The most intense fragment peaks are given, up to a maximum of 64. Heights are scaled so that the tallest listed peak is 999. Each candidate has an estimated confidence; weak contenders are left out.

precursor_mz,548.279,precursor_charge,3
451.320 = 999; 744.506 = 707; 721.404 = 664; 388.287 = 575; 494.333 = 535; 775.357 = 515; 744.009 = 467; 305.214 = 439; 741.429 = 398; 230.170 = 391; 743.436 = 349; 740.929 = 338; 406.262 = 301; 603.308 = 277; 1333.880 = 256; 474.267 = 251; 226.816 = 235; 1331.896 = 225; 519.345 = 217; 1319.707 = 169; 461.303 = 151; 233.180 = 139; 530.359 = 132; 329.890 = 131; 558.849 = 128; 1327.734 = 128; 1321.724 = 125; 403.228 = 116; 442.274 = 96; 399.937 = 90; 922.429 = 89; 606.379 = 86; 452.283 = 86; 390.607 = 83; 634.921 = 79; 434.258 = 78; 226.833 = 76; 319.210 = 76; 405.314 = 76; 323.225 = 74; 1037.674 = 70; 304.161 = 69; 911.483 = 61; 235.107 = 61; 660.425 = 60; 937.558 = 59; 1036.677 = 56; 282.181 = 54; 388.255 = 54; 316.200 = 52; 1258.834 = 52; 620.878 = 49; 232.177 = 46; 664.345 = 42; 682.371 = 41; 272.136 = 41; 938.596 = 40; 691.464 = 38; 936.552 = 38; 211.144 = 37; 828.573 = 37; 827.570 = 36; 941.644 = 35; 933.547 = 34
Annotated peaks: 304.161 y2 +ER, 403.228 y3 +V, 474.267 y4 +A, 603.308 y5 +E, 775.357 y7 +GD, 922.429 y8 +F, 406.262 b1 +[TMTpro]-T, 519.345 b2 +L, 606.379 b3 +S, 721.404 b4 +D, 305.214 tag ion
Putative peptide: [TMTpro]-TLSDFGDEAVER
Confidence: firm, 99%
Calculated mass: 1641.8171 Da; Share of listed intensity explained: 26%; Cleavages seen: 9 of 11; From protein: Cysteine--tRNA ligase (cysS, Q6MKR7); Protein positions: 299-310; Precursor neutral mass: 1641.815 Da

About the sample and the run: The sample is from Bdellovibrio bacteriovorus HD100. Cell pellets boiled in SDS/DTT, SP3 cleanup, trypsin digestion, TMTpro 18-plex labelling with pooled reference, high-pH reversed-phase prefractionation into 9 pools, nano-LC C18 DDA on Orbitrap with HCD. Sample conditions: strain: HD100 and K-12 MG1655; material: cell pellet; genotype: wild type; medium: Ca/HEPES buffer. Digestion of the proteins employed trypsin. Analysis was carried out on Orbitrap Fusion Lumos.